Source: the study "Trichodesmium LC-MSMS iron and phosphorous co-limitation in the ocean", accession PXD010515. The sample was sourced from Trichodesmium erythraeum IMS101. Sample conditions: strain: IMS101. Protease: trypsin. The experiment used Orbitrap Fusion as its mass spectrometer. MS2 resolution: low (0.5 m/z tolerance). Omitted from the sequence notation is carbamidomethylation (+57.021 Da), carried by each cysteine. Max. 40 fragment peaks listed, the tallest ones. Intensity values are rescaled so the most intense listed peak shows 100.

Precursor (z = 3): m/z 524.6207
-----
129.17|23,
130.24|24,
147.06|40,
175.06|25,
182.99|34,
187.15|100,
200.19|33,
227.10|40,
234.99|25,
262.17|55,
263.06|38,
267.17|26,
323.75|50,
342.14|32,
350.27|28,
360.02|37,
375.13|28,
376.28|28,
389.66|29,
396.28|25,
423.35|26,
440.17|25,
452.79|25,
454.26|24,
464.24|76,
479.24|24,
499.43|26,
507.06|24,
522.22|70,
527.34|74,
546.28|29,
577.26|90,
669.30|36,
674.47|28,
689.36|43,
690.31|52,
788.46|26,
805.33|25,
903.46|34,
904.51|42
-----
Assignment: MQIATVNPATGEVLK
Certainty: 0.60
Fragment annotation: 464.24 -> b(9)²⁺, 527.34 -> b(5)-H2O or y(5)-H2O, 323.75 -> y(6)²⁺, 147.06 -> y(1), 350.27 -> y(7)-H2O²⁺, 129.17 -> y(1)-H2O